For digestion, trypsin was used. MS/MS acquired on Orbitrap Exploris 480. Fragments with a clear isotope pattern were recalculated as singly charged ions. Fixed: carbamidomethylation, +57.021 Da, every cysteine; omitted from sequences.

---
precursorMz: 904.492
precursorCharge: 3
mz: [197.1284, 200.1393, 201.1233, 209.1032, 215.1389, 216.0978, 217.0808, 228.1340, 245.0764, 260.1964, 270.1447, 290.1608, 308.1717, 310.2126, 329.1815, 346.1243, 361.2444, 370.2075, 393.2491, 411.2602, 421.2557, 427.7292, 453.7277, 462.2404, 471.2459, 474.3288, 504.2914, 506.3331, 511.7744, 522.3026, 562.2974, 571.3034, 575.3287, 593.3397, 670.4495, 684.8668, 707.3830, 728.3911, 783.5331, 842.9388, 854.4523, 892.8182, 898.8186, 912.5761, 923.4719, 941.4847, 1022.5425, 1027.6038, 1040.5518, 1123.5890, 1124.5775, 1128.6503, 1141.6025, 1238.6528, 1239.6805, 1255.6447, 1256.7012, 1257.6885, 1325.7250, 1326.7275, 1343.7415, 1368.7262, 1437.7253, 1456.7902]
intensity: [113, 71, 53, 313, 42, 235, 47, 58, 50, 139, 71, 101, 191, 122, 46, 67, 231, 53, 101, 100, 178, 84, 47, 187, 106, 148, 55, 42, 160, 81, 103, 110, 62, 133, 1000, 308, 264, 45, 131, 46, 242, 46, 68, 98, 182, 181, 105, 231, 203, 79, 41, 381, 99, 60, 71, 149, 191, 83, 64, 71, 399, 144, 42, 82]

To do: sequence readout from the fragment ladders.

The precursor ion (m/z 904.492, charge 3+) has a neutral mass of 2710.454 Da.

y ladder, starting at 19.018 for water plus a proton, read from the C-terminus:
y2 260.1964: +241.1786 = a gap (could be K + L/I, in either order)
y3 361.2444: +101.0480 = T
y4 474.3288: +113.0844 = L/I
y6 670.4495: +196.1207 = a gap (could be P + V, in either order)
y7 783.5331: +113.0836 = L/I
y8 912.5761: +129.0430 = E
y9 1027.6038: +115.0277 = D
y10 1128.6503: +101.0465 = T
y11 1256.7012: +128.0509 = Q
y12 1343.7415: +87.0403 = S
Whole peptide (MH+) minus the last y ion: 1367.72 = an unread stretch

b ions, from the N-terminus, starting at a proton (1.007):
b2 209.1032: +208.0959 = a gap (could be A + H, in either order)
b3 308.1717: +99.0685 = V
b4 421.2557: +113.0840 = L/I
b5 522.3026: +101.0469 = T
b6 593.3397: +71.0371 = A
b7 707.3830: +114.0433 = N
b8 854.4523: +147.0693 = F
b9 941.4847: +87.0324 = S
b10 1040.5518: +99.0671 = V
b11 1141.6025: +101.0507 = T
b12 1255.6447: +114.0422 = N
b13 1368.7262: +113.0815 = L/I

The steps fix <gap 208.0959>VLTANFSVTNLSQTDEL<gap 196.1207>LT<gap 241.1786>, where a mass stands for residues that they leave open. Mass does not tell L from I, so L stands for either.

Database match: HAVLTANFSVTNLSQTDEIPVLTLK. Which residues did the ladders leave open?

The gap of 208.0959 is HA, calculated 208.096.
The gap of 196.1207 is PV, calculated 196.121.
The gap of 241.1786 is LK, calculated 241.179.
Whole peptide: calculated 2710.454 Da, measured 2710.454.

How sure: near certain
Fragment ions: internal PV at 197.13, internal NL-28 at 200.14, internal VT at 201.12, b2 at 209.10, internal LT at 215.14, internal TN at 216.10, internal TD at 217.08, internal NL at 228.13, internal DE at 245.08, y2 at 260.20, b3-18 at 290.16, b3 at 308.17, internal IPV at 310.21, internal TNL at 329.18, internal TDE at 346.12, y3 at 361.24, internal PVLT at 411.26, b4 at 421.26, b8(2+) at 427.73, b9-18(2+) at 462.24, b9(2+) at 471.25, y4 at 474.33, b5-18 at 504.29, b10-18(2+) at 511.77, b5 at 522.30, b11-18(2+) at 562.30, b11(2+) at 571.30, b6-18 at 575.33, b6 at 593.34, y6 at 670.45, b13(2+) at 684.87, b7 at 707.38, y7 at 783.53, b16(2+) at 842.94, b8 at 854.45, precursor-17(3+) at 898.82, y8 at 912.58, b9-18 at 923.47, b9 at 941.48, b10-18 at 1022.54, y9 at 1027.60, b10 at 1040.55, b11-18 at 1123.59, b11-17 at 1124.58, y10 at 1128.65, b11 at 1141.60, y11-17 at 1239.68, b12 at 1255.64, y11 at 1256.70, y12-18 at 1325.73, y12-18 isotope at 1326.73, y12 at 1343.74, b13 at 1368.73